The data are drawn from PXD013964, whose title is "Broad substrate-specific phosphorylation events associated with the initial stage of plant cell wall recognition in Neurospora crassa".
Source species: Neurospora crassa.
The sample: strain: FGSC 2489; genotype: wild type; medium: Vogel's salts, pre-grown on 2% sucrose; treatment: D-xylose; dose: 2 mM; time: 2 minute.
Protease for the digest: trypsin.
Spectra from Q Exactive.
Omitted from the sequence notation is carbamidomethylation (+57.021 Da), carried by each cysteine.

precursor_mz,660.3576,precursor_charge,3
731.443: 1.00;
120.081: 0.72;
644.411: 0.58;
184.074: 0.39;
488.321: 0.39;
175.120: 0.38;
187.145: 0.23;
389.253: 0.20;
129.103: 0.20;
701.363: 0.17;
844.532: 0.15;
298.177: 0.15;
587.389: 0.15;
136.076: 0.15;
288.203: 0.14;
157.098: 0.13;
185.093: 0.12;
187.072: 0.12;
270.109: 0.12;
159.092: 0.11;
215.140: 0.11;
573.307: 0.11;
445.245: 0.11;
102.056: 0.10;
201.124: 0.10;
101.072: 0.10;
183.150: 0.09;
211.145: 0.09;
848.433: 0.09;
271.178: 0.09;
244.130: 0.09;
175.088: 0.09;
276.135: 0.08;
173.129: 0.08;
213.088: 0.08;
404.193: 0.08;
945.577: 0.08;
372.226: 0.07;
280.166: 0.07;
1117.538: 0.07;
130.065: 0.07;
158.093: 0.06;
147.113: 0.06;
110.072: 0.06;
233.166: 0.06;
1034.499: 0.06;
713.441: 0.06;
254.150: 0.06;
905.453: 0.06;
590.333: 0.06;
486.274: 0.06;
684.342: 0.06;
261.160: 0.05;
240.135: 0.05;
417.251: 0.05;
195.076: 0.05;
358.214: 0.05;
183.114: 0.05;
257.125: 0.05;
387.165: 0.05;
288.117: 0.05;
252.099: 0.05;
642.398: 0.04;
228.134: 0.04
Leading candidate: SPLFQQFGETLSGVVTIR 0.99
Mods: none
Chemical formula: C90H143N23O27
Monoisotopic mass: 1978.0524 Da
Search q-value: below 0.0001
Protein match: ATP-dependent bile acid permease (NCU03591, Q7S770)
Assignments: y1 at 175.12 | y2 at 288.20 | y3 at 389.25 | y4 at 488.32 | y5 at 587.39 | y6 at 644.41 | y7 at 731.44 | y8 at 844.53 | y9 at 945.58 | b2 at 185.09 | b3 at 298.18 | b4 at 445.25 | b5 at 573.31 | b6 at 701.36 | b7 at 848.43 | b8 at 905.45 | b9 at 1034.50 | y1-17 at 158.09 | y2-17 at 271.18 | y3-17 at 372.23 | y7-18 at 713.44 | b3-18 at 280.17 | b6-17 at 684.34 | b10-18 at 1117.54 | a2 at 157.10 | a4 at 417.25 | int. LS-28 at 173.13 | int. LS-18 at 183.11 | int. PL-28 at 183.15 | int. GE at 187.07 | int. TL-28 at 187.15 | int. LS at 201.12 | int. PL at 211.15 | int. TL at 215.14 | int. LF-28 at 233.17 | int. SGV at 244.13 | int. QQ at 257.13 | int. LF at 261.16 | int. FQ at 276.14 | int. PLF at 358.21 | int. FQQ at 404.19 | int. PLFQ at 486.27 | Imm-Q at 101.07 | Imm-E at 102.06 | Imm-F at 120.08